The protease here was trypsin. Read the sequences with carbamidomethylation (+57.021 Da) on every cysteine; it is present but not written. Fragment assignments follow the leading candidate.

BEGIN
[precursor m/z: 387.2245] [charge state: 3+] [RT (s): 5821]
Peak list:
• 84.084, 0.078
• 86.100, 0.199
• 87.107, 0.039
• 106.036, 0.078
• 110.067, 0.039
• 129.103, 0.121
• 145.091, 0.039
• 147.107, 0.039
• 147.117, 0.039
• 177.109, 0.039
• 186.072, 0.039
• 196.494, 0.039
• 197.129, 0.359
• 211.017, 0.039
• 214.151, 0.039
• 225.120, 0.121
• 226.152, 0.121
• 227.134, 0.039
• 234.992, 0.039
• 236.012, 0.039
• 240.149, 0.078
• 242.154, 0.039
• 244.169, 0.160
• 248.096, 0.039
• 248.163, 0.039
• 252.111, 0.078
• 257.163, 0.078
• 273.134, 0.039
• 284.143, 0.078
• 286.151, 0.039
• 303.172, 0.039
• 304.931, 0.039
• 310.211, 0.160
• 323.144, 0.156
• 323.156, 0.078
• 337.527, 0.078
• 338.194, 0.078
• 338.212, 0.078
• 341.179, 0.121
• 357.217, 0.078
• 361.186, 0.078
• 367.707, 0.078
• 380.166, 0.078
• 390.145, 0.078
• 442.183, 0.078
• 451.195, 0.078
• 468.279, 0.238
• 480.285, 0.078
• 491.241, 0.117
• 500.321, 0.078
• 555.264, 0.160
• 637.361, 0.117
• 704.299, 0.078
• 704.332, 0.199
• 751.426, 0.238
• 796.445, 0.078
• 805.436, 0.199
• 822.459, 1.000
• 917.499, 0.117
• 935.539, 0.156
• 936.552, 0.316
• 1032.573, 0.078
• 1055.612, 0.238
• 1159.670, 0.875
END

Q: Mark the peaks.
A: 84.08: immonium K-NH3; 129.10: y1-H2O; 147.12: y1; 197.13: a2; 225.12: b2; 226.15: y2-H2O; 227.13: y2-NH3; 242.15: y4-NH3(2+); 244.17: y2; 310.21: a3; 323.14: int(ANH); 338.21: b3; 367.71: y6-NH3(2+); 380.17: int(NHQ); 468.28: y8(2+); 500.32: y4; 637.36: y5; 751.43: y6; 805.44: y7-NH3; 822.46: y7; 935.54: y8; 1159.67: p

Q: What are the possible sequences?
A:
- [-17.0265]-QLIANHQKPK	0.99

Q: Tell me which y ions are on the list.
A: y1, y2, y4, y5, y6, y7 and y8.

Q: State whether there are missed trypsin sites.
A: There are none.

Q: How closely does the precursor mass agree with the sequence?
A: Using the theoretical m/z of 387.2243, one obtains an error of +0.6 ppm.